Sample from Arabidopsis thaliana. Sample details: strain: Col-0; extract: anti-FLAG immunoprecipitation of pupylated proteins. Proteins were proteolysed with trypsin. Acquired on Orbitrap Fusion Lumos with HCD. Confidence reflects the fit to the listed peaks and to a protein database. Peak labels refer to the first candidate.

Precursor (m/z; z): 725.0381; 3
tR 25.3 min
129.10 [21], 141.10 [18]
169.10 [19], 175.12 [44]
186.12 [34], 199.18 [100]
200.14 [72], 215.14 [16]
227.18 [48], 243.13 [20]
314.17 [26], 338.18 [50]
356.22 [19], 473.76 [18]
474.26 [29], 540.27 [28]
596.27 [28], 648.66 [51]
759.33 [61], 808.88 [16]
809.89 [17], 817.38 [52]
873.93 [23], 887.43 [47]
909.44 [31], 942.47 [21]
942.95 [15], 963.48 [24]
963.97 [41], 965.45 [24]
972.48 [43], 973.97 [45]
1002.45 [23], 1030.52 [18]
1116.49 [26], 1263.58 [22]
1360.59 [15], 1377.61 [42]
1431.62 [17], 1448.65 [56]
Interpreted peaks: 175.12 = y1, 338.18 = y2, 596.27 = y4, 759.33 = y5, 887.43 = y6, 1002.45 = y7, 1116.49 = y8, 1263.58 = y9, 1377.61 = y10, 1448.65 = y11, 817.38 = y12^2+, 873.93 = y13^2+, 909.44 = y14^2+, 973.97 = y15^2+, 1030.52 = y16^2+, 227.18 = b2, 356.22 = b3, 1360.59 = y10-17, 1431.62 = y11-17, 808.88 = y12-17^2+, 965.45 = y15-17^2+, 199.18 = a2, 215.14 = internal LE-28, 243.13 = internal LE, 314.17 = internal LEA
Top hit: ILEAIK[+57.0215]ANFNDKYEEYR
Est. probability: 0.90
PTMs: carbamidomethylation on K6
Theoretical neutral mass: 2172.0851 Da
Backbone bonds with an ion: 15 of 16
Residues the ladder does not order: none